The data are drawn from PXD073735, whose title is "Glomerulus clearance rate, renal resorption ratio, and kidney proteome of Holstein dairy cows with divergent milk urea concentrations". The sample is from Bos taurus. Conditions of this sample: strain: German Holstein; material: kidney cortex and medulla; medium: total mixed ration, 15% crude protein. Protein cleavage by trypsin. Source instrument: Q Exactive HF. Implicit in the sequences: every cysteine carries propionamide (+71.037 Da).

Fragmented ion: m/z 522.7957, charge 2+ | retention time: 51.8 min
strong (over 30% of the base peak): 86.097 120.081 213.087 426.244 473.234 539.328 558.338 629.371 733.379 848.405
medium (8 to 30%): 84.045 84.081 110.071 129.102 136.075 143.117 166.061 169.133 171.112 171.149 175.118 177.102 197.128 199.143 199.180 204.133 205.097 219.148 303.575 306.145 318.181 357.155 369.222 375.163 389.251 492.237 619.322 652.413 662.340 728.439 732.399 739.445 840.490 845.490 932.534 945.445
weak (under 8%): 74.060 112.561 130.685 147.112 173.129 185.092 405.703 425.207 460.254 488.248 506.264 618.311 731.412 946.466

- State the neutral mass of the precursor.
  The value is 1043.577 Da, the product of (m/z − 1.00728) and 2.

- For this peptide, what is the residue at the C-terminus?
  Arginine, symbol R.

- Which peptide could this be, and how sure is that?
  * GFTSILGPPR (prob. 0.99)

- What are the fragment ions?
  m/z 86.10: Imm-L/I
m/z 120.08: Imm-F
m/z 426.24: y4
m/z 539.33: y5
m/z 177.10: a2
m/z 369.22: y3
m/z 205.10: b2
m/z 175.12: y1
m/z 739.45: y7
m/z 652.41: y6
m/z 840.49: y8
m/z 375.16: b4-H2O
m/z 306.15: b3
m/z 488.25: b5-H2O
m/z 74.06: Imm-T
m/z 506.26: b5
Another precursor seems to contribute: LGFVAGVINR/2 at m/z 523.31, with b2 171.11, b3 318.18, y5 558.34, y6 629.37, y7 728.44, y9 932.53